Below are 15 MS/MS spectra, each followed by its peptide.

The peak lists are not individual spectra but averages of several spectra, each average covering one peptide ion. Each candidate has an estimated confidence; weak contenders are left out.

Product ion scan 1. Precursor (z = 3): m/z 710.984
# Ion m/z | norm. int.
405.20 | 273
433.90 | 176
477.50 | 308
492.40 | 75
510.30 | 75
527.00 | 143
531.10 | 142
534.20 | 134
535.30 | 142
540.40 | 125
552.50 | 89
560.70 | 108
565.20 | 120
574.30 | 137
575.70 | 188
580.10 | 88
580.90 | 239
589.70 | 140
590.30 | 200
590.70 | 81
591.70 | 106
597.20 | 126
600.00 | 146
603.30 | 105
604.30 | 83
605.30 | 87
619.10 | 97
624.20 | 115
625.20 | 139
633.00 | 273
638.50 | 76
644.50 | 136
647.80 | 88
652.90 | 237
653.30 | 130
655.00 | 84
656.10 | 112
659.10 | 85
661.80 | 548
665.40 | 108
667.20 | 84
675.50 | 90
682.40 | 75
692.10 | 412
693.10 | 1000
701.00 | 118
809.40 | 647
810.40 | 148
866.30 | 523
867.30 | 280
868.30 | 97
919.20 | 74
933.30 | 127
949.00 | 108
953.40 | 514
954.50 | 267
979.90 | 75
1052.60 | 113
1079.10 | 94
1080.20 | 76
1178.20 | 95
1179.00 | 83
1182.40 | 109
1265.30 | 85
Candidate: TIHEGC[Carbamidomethyl]YAFVSGPC[Carbamidomethyl]FETR (90%)
Organism: Schizosaccharomyces pombe
Explained peaks: {"y6": 809.40, "b12^2+": 661.80, "y7": 866.30, "y8": 953.40, "y8^2+": 477.50, "y7 13C": 867.30, "y3": 405.20, "y8 13C": 954.50, "b10-18^2+": 580.90, "b12-18^2+": 652.90, "y7^2+": 433.90, "y6 13C": 810.40, "y9^2+": 527.00, "b10^2+": 589.70, "y4-18": 534.20, "b9^2+": 540.40, "y9": 1052.60, "a5": 510.30, "b16-18^2+": 919.20}

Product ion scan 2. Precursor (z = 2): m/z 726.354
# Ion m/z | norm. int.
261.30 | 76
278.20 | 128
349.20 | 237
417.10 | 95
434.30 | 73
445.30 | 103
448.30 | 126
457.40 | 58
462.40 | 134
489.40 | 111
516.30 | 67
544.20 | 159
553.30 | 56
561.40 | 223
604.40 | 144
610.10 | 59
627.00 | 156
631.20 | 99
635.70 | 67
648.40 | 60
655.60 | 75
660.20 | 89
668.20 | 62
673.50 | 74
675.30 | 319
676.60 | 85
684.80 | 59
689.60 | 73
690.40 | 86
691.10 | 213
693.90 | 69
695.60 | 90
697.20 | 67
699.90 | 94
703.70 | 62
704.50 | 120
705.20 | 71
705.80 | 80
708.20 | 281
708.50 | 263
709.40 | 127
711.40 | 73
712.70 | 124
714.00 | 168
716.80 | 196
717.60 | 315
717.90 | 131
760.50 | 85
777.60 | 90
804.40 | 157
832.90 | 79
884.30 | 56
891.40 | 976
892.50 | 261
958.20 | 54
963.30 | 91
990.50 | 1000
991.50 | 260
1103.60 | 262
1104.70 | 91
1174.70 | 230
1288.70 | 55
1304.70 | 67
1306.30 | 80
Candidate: YNAIVSEADDLNK (99%)
Organism: Schizosaccharomyces pombe
Explained peaks: {"y9": 990.50, "y8": 891.40, "y6": 675.30, "precursor-18^2+": 717.60, "y10": 1103.60, "y8 13C": 892.50, "y9 13C": 991.50, "b3": 349.20, "y11": 1174.70, "b5": 561.40, "b5-17": 544.20, "y7": 804.40, "y5": 604.40, "b4": 462.40, "b2": 278.20, "y4": 489.40, "b4-17": 445.30, "y10 13C": 1104.70, "b9": 963.30, "b7": 777.60, "b7-17": 760.50, "y2": 261.30, "a4": 434.30, "b6": 648.40}

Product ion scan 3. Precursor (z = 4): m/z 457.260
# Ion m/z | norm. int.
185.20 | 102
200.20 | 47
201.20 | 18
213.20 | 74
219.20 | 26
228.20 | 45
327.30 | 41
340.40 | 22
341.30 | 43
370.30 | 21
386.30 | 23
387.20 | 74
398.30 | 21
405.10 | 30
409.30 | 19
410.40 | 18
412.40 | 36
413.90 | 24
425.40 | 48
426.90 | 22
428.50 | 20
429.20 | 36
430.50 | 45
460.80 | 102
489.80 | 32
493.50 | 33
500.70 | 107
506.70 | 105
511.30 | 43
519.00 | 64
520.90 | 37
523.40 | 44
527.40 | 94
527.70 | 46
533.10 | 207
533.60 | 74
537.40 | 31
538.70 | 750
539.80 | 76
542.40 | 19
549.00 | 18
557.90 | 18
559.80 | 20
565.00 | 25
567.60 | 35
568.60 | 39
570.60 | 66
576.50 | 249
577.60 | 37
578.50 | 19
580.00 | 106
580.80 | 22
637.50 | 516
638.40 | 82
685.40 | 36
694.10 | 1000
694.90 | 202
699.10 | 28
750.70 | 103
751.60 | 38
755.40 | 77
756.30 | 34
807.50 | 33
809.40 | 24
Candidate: VLNLIDIERYEHALK (99%)
Organism: Schizosaccharomyces pombe
Explained peaks: {"y11^2+": 694.10, "y13^3+": 538.70, "y10^2+": 637.50, "y14^3+": 576.50, "y12^3+": 500.70, "y9^2+": 580.00, "y12^2+": 750.70, "a2": 185.20, "b2": 213.20, "b3": 327.30, "y13^2+": 807.50}

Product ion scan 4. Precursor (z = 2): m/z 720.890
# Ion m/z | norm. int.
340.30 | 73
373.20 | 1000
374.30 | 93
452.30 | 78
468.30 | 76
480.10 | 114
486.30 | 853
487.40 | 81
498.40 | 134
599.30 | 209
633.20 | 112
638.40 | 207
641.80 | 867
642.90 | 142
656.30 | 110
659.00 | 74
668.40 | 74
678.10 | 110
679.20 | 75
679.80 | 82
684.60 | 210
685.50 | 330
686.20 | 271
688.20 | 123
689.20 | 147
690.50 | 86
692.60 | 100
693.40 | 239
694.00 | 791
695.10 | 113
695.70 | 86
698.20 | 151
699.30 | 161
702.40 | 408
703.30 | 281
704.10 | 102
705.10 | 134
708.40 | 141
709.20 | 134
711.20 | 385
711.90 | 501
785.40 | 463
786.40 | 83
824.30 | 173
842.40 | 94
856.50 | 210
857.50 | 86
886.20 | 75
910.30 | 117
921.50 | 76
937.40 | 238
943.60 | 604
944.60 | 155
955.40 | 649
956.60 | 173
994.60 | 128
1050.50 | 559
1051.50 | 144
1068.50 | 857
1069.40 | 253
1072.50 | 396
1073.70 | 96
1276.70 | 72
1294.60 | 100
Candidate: TGPIESAWILPEK (99%)
Organism: Schizosaccharomyces pombe
Explained peaks: {"y3": 373.20, "y11^2+": 641.80, "b10": 1068.50, "y4": 486.30, "b9": 955.40, "y8": 943.60, "b10-18": 1050.50, "precursor-18^2+": 711.90, "y6": 785.40, "y9": 1072.50, "b10 13C": 1069.40, "b9-18": 937.40, "y7": 856.50, "y5": 599.30, "b8-18": 824.30, "b9 13C": 956.60, "y8 13C": 944.60, "b10-18 13C": 1051.50, "b5-18": 480.10, "b7": 656.30, "b12": 1294.60, "y9 13C": 1073.70, "b8": 842.40, "y3 13C": 374.30, "y7 13C": 857.50, "y6 13C": 786.40, "y4 13C": 487.40, "y4-18": 468.30, "b12-18": 1276.70}

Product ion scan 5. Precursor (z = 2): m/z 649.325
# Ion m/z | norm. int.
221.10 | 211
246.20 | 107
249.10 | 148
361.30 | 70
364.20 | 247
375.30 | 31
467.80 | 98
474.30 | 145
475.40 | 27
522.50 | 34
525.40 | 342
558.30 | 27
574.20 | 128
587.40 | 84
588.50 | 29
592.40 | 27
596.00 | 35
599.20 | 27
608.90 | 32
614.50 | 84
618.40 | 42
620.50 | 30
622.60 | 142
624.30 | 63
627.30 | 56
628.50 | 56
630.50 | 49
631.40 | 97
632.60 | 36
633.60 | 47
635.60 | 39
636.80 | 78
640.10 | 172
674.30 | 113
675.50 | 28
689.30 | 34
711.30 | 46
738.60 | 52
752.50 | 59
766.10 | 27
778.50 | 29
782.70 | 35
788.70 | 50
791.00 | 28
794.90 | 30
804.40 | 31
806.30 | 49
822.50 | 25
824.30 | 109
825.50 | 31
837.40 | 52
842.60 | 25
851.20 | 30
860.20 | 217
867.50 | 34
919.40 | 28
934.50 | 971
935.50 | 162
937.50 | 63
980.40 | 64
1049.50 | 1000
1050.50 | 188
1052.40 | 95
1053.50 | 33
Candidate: TFDPYSILDAR (99%)
Organism: Schizosaccharomyces pombe
Explained peaks: {"y9": 1049.50, "y8": 934.50, "y9^2+": 525.40, "b3": 364.20, "a2": 221.10, "y9 13C": 1050.50, "precursor-18^2+": 640.10, "y8 13C": 935.50, "b2": 249.10, "y4": 474.30, "y6": 674.30, "b7": 824.30, "y2": 246.20, "y8^2+": 467.80, "b9": 1052.40, "y5": 587.40, "y3": 361.30, "b5": 624.30, "b8": 937.50, "y7": 837.40, "b7-18": 806.30, "b6": 711.30, "b9 13C": 1053.50, "y5 13C": 588.50, "b8-18": 919.40, "y4 13C": 475.40}

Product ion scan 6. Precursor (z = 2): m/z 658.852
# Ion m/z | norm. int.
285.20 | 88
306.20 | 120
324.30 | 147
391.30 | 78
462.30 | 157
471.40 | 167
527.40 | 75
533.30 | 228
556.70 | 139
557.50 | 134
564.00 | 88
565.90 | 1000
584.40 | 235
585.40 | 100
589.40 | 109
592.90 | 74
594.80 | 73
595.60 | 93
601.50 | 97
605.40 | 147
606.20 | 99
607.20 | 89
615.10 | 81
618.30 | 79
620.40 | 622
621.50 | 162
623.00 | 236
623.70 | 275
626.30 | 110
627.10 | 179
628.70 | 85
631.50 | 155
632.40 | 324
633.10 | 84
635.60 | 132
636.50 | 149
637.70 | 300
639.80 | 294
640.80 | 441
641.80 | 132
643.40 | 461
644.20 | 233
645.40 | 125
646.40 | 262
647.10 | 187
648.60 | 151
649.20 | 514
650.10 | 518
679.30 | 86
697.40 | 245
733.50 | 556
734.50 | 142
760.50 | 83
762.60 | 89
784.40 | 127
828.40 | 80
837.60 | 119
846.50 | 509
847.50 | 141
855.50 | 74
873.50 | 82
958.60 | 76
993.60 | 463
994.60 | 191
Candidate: SVHFLISAATDR (99%)
Organism: Schizosaccharomyces pombe
Explained peaks: {"y10^2+": 565.90, "y6": 620.40, "y7": 733.50, "precursor-18^2+": 650.10, "y8": 846.50, "y9": 993.60, "b6": 697.40, "b5": 584.40, "y5": 533.30, "y9 13C": 994.60, "b4": 471.40, "y6 13C": 621.50, "y4": 462.30, "b3": 324.30, "y7 13C": 734.50, "y8 13C": 847.50, "b7": 784.40, "b3-18": 306.20, "b8-18": 837.60, "b5 13C": 585.40, "y3": 391.30, "b8": 855.50}

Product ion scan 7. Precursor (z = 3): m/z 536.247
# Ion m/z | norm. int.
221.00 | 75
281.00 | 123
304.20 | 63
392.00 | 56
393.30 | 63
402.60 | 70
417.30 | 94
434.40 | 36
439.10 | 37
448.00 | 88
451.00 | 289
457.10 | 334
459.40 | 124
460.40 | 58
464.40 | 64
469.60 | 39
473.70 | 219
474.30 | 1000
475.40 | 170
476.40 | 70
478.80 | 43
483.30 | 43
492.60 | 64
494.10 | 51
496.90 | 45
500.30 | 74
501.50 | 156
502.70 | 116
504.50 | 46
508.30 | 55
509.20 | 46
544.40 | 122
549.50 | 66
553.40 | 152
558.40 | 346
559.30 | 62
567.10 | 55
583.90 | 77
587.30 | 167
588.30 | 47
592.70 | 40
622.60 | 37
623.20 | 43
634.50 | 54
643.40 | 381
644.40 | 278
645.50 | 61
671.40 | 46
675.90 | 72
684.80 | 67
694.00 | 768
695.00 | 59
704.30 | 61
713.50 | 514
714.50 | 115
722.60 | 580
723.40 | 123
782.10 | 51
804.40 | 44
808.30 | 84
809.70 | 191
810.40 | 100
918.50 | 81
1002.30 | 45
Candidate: YGTTEHGGC[Carbamidomethyl]GLGLER (99%)
Organism: Schizosaccharomyces pombe
Explained peaks: {"y4": 474.30, "y13^2+": 694.00, "y14^2+": 722.60, "y14-18^2+": 713.50, "y12^2+": 643.40, "b11-18^2+": 558.40, "y9-18^2+": 451.00, "y4 13C": 475.40, "y5": 587.30, "y3": 417.30, "y9": 918.50, "b2": 221.00, "y5 13C": 588.30, "b6-18": 671.40, "y7": 804.40}

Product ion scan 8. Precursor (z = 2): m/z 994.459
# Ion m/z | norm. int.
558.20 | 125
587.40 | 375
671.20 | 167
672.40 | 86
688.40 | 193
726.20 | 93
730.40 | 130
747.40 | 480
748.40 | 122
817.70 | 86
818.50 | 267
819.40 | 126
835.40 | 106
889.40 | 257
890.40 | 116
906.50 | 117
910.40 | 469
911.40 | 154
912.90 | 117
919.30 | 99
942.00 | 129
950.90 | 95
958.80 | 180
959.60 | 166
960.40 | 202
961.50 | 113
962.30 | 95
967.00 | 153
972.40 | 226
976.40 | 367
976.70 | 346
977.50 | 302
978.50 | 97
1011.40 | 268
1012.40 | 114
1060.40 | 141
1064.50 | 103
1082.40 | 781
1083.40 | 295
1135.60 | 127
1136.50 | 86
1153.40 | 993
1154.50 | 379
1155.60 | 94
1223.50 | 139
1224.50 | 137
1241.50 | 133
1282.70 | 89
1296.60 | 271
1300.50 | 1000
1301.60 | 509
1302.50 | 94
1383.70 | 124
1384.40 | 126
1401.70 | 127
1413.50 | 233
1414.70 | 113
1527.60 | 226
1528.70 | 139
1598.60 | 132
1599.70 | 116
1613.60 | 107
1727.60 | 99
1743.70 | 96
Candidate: YPEANLFAATYC[Carbamidomethyl]PDEVK (99%)
Organism: Schizosaccharomyces pombe
Explained peaks: {"y11": 1300.50, "y10": 1153.40, "y9": 1082.40, "y11 13C": 1301.60, "y6": 747.40, "y7": 910.40, "y10 13C": 1154.50, "y5": 587.40, "y9 13C": 1083.40, "y8": 1011.40, "b7-17": 818.50, "b8-17": 889.40, "y12": 1413.50, "y13": 1527.60, "b9-17": 960.40, "b6": 688.40, "b6-17": 671.20, "y7 13C": 911.40, "b10-18": 1060.40, "b11-18": 1223.50, "y13 13C": 1528.70, "b11": 1241.50, "y14": 1598.60, "b12": 1401.70, "b7-17 13C": 819.40, "b5-17": 558.20, "b12-18": 1383.70, "y6 13C": 748.40, "b8": 906.50, "y16^2+": 912.90, "b8-17 13C": 890.40, "y14 13C": 1599.70, "y8 13C": 1012.40, "b9-17 13C": 961.50, "y12 13C": 1414.70, "b14": 1613.60, "b7": 835.40, "y9-18": 1064.50, "y15": 1727.60}

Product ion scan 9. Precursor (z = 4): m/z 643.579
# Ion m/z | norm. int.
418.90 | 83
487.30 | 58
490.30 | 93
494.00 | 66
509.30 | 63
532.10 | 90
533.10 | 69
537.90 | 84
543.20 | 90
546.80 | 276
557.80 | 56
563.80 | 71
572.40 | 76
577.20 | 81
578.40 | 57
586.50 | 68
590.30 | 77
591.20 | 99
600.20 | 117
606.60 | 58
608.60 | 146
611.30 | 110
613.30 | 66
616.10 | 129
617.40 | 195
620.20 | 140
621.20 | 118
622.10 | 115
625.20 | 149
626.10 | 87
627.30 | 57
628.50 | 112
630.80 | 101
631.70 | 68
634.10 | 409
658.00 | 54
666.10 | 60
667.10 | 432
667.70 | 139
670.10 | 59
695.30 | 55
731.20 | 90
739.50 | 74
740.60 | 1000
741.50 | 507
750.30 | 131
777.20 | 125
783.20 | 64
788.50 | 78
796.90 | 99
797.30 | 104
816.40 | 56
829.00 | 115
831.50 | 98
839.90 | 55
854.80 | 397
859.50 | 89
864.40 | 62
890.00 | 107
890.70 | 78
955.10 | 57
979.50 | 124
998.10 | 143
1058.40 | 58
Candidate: VHNILSEADIFVDTDKSDNTLPK (99%)
Organism: Schizosaccharomyces pombe
Explained peaks: {"y13^2+": 740.60, "y12^2+": 667.10, "y15^2+": 854.80, "b10^2+": 546.80, "y11^2+": 617.40, "y18^2+": 998.10, "b11^2+": 620.20, "b9": 979.50, "b16^3+": 600.20, "y16^2+": 890.00, "y14^2+": 797.30, "b9^2+": 490.30, "b5": 577.20, "y5": 572.40, "y9^2+": 509.30, "b8": 864.40}

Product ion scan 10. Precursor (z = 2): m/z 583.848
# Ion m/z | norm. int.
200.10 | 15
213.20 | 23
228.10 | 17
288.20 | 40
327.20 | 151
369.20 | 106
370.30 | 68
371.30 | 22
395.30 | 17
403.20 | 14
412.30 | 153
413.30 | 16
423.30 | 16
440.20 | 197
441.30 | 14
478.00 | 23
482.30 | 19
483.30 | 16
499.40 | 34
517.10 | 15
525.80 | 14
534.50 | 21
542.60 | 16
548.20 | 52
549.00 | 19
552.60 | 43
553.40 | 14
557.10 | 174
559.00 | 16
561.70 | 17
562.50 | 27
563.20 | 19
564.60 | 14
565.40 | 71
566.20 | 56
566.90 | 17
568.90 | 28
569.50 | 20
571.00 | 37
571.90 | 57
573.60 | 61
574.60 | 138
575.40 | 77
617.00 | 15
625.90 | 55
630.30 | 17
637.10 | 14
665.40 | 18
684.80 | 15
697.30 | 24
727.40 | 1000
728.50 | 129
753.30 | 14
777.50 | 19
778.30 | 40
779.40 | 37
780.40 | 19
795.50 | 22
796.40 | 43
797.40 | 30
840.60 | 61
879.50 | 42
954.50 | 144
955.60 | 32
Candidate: VLNIPLNDLR (99%)
Organism: Schizosaccharomyces pombe
Explained peaks: {"y6": 727.40, "b4": 440.20, "a4": 412.30, "b3": 327.20, "y8": 954.50, "precursor-18^2+": 574.60, "y6 13C": 728.50, "y7": 840.60, "b8": 879.50, "y2": 288.20, "y8 13C": 955.60, "b2": 213.20, "y9^2+": 534.50, "b4 13C": 441.30}

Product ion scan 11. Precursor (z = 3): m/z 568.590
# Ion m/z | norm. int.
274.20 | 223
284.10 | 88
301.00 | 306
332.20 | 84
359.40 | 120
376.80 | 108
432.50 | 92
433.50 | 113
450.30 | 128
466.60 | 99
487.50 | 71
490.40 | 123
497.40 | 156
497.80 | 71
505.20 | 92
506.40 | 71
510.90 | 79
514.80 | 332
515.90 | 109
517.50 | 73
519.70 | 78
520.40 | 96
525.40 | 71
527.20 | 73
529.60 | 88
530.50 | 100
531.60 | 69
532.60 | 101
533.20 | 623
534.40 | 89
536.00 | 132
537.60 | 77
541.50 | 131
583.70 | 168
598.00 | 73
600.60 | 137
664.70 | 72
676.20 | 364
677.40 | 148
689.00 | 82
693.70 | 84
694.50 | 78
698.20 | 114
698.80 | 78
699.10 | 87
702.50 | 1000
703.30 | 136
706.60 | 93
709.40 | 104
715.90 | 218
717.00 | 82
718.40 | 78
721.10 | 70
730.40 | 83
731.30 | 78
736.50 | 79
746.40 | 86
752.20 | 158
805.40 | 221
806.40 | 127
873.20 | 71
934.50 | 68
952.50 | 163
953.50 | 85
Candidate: YHGEQHFEWSEVR (99%)
Organism: Schizosaccharomyces pombe
Explained peaks: {"y11^2+": 702.50, "y5": 676.20, "b8^2+": 514.80, "b2": 301.00, "y2": 274.20, "y6": 805.40, "b11^2+": 715.90, "y7": 952.50, "b6": 752.20, "b7^2+": 450.30, "y6 13C": 806.40, "y4": 490.40, "b6^2+": 376.80, "y7 13C": 953.50, "y7-18": 934.50}

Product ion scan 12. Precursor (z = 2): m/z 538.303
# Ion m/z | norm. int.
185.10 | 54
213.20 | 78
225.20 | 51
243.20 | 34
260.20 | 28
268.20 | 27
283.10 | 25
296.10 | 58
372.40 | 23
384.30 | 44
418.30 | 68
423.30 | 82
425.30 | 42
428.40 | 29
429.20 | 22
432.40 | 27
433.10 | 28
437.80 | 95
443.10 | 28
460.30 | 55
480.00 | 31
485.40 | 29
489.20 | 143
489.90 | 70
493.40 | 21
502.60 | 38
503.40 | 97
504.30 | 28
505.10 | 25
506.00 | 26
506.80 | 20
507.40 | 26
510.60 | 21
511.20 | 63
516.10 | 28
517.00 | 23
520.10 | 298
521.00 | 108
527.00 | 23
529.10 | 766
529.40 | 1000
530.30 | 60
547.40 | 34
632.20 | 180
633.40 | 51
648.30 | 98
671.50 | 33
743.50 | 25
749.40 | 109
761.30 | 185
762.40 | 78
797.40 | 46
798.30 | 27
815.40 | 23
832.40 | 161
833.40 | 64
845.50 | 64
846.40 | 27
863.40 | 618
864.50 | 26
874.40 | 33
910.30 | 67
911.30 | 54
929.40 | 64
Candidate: VLNTTESAIK (99%)
Organism: Schizosaccharomyces pombe
Explained peaks: {"precursor-18^2+": 529.40, "y8": 863.40, "y9^2+": 489.20, "y7": 749.40, "y6": 648.30, "y8-18^2+": 423.30, "b2": 213.20, "y4": 418.30, "y8-18": 845.50, "b9": 929.40, "b5-18": 511.20, "a2": 185.10, "y2-17": 243.20, "y5": 547.40, "y2": 260.20, "y8 13C": 864.50}

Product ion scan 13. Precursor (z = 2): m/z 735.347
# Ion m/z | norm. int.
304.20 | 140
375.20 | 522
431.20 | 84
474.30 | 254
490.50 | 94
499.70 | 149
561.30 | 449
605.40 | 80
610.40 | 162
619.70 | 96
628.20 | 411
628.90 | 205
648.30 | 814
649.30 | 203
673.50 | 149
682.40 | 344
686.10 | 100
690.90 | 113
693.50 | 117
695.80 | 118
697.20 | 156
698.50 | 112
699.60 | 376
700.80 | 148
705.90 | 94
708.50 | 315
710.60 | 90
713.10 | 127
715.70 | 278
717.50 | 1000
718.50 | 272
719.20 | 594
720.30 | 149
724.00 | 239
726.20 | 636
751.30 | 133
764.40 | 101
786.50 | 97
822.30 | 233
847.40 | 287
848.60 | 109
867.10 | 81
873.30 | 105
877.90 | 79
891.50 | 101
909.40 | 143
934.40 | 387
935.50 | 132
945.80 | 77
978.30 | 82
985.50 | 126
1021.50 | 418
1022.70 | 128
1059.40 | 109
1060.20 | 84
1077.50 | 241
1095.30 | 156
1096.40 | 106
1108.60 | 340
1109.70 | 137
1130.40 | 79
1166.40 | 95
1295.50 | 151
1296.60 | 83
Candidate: VDFSSSQASSVAER (99%)
Organism: Schizosaccharomyces pombe
Explained peaks: {"y6": 648.30, "precursor-18^2+": 726.20, "y7": 719.20, "y3": 375.20, "y5": 561.30, "y10": 1021.50, "y12^2+": 628.20, "y9": 934.40, "y11": 1108.60, "y8": 847.40, "y4": 474.30, "b11-18": 1077.50, "b8": 822.30, "y6 13C": 649.30, "b13": 1295.50, "y7 13C": 720.30, "b9": 909.40, "y2": 304.20, "y11 13C": 1109.70, "b7": 751.30, "y9 13C": 935.50, "y8 13C": 848.60, "b12": 1166.40, "b4-18": 431.20, "b13 13C": 1296.60, "b10-18": 978.30}

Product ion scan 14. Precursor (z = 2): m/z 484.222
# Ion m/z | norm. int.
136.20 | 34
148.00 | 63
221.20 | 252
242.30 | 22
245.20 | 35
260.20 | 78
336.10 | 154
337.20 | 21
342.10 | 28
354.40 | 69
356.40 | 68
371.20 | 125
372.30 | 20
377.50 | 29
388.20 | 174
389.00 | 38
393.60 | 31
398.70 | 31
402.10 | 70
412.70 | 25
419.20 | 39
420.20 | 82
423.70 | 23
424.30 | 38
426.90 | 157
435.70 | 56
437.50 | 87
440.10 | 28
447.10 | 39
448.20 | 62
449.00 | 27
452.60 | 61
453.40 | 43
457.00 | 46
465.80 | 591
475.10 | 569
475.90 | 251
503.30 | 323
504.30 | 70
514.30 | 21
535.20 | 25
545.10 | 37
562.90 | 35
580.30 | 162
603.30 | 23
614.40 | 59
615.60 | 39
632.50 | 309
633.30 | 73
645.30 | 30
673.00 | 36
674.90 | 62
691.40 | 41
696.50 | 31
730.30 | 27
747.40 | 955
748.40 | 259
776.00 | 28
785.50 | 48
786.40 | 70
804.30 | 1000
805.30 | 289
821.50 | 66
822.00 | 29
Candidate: YGDEDQLK (99%)
Organism: Schizosaccharomyces pombe
Explained peaks: {"y7": 804.30, "y6": 747.40, "precursor-18^2+": 475.10, "y4": 503.30, "y5": 632.50, "y7 13C": 805.30, "y6 13C": 748.40, "b2": 221.20, "y3": 388.20, "b5": 580.30, "b3": 336.10, "y3-17": 371.20, "y2": 260.20, "y7-18": 786.40, "y4 13C": 504.30, "b7": 821.50, "y5-18": 614.40, "b4-18": 447.10, "y2-18": 242.30, "y3-17 13C": 372.30}

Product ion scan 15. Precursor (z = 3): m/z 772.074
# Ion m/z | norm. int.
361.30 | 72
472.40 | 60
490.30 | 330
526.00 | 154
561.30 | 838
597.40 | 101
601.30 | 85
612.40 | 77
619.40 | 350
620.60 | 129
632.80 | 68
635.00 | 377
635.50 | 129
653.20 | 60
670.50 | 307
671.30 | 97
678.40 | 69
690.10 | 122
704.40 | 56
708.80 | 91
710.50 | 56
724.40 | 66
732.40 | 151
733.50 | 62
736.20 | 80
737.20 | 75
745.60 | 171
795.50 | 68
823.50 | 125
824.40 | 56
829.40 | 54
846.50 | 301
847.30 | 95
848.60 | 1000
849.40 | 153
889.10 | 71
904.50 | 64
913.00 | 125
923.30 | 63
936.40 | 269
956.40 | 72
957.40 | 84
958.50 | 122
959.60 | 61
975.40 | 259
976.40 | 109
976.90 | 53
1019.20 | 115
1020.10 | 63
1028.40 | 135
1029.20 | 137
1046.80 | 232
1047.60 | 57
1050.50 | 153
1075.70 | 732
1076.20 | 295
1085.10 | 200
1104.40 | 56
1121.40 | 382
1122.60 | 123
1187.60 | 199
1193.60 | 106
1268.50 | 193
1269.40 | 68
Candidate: WPLQQGLINAFAENIEETLK (99%)
Organism: Schizosaccharomyces pombe
Explained peaks: {"b15^2+": 848.60, "b10^2+": 561.30, "b19-18^2+": 1075.70, "b10": 1121.40, "b11^2+": 635.00, "y5": 619.40, "y4": 490.30, "b12^2+": 670.50, "y7": 846.50, "b8": 936.40, "y8": 975.40, "b11": 1268.50, "b9^2+": 526.00, "b9": 1050.50, "y6": 732.40, "y9-18 or b18^2+": 1028.40, "y5 13C": 620.60, "b7": 823.50, "b16^2+": 913.00, "b10 13C": 1122.60, "y12^2+": 690.10, "y8-17": 958.50, "b18-18^2+": 1019.20, "y8 13C": 976.40, "y10": 1193.60, "y10^2+": 597.40, "y5-18": 601.30, "y8-18": 957.40, "y3": 361.30, "y11^2+": 632.80, "a7": 795.50, "b11 13C": 1269.40, "y6 13C": 733.50, "b5": 653.20, "b7 13C": 824.40, "b6": 710.50, "y7-17": 829.40}

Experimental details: The sample under study is from Schizosaccharomyces pombe. Acquired with CID fragmentation. MS2 resolution: low (0.5 m/z tolerance).